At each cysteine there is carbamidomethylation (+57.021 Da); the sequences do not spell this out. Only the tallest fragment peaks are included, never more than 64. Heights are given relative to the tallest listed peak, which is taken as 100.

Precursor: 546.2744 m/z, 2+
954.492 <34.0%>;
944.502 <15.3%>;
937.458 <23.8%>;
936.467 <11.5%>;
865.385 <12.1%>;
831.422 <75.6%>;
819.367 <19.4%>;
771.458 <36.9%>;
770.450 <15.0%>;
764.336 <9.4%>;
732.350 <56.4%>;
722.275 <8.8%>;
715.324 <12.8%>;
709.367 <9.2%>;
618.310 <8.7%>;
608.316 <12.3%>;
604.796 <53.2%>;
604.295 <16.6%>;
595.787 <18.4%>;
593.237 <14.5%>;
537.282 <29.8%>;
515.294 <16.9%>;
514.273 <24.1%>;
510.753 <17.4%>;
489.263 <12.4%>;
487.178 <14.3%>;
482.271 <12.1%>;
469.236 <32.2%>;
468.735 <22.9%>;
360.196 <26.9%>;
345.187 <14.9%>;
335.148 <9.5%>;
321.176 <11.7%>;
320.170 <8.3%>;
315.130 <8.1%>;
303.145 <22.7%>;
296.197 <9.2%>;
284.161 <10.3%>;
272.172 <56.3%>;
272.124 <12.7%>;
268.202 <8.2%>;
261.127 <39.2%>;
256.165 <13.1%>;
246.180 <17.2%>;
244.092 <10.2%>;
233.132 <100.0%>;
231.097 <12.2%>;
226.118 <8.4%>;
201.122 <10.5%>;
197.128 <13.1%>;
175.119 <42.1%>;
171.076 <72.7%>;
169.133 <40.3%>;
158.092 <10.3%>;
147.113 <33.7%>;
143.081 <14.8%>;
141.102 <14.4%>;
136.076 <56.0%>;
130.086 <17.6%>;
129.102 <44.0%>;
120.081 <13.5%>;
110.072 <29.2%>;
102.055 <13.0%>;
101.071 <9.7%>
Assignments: 147.113 y(1)+, 246.180 y(2)+, 489.263 y(4)+, 618.310 y(5)+, 732.350 y(6)+, 831.422 y(7)+, 944.502 y(8)+, 261.127 b(2)+, 360.196 b(3)+, 129.102 y(1)-H2O+, 130.086 y(1)-NH3+, 715.324 y(6)-NH3+, 197.128 b(2)-CH4SO+, 296.197 b(3)-CH4SO+, 233.132 a(2)+, 514.273 prec-CH4SO++, 487.178 NENE internal, 102.055 immonium E
Putative peptide: M[+15.9949]LVNENEVK
Confidence: 0.99
Elemental formula: C45H78N12O17S; Monoisotopic mass: 1090.5329 Da; Precursor error: +1.3 ppm; Matched intensity: 36%; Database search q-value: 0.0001; Source protein: Disheveled-associated activator of morphogenesis 1 (Daam1, Q8BPM0); Position in protein: 438-446; Species: Mus musculus

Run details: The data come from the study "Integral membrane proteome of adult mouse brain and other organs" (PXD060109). The sample was prepared from Mus musculus. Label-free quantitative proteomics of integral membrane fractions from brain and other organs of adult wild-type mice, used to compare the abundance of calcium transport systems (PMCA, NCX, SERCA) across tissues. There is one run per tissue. The sample: genotype: wild type; material: lung; extract: integral membrane fraction (carbonate-extracted); time: adult. Digestion was done with trypsin.